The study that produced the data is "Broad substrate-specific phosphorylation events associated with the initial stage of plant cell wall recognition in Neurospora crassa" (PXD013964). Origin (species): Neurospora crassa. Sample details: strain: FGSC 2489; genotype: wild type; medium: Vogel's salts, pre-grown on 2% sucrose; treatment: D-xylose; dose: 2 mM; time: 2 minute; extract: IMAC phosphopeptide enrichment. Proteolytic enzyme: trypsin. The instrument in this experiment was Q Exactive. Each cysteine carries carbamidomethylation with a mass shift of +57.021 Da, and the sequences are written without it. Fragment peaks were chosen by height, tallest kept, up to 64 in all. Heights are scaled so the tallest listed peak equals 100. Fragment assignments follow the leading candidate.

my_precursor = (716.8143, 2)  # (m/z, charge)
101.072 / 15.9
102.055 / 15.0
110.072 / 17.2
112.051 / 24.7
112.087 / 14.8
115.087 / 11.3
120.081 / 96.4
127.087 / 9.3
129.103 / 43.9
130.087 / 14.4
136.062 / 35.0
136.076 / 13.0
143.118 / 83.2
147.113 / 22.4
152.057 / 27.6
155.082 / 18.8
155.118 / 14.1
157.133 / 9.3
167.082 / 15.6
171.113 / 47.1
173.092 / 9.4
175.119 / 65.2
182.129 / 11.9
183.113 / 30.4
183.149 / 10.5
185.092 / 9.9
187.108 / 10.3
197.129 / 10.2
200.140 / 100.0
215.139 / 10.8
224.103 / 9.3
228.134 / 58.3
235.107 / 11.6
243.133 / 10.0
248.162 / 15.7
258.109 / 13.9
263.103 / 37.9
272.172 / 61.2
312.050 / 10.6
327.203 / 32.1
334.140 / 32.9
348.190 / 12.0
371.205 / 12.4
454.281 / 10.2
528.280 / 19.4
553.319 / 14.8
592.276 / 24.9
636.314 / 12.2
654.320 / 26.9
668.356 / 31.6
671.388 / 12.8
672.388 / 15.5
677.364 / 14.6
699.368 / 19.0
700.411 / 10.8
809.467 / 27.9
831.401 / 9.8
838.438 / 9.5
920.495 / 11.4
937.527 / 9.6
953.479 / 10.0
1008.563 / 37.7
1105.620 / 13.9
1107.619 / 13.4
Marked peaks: 147.11 (y1+); 348.19 (y3+); 592.28 (y5+); 171.11 (b2+); 129.10 (y1-H2O+); 130.09 (y1-NH3+); 528.28 (y5-CH4SO+); 831.40 (y8-H3PO4+); 143.12 (a2+); 334.14 (FDA internal); 120.08 (F immonium)
Proposed peptide: AVFDALGS[+79.9663]PM[+15.9949]SNK
Estimated probability: 90%
Precursor mass error: +2.5 ppm
Explained intensity: 27%
From protein: Serine hydroxymethyltransferase, cytosolic (for, P34898)
Protein positions: 52-64
Species: Neurospora crassa
Observed mass: 1431.614 Da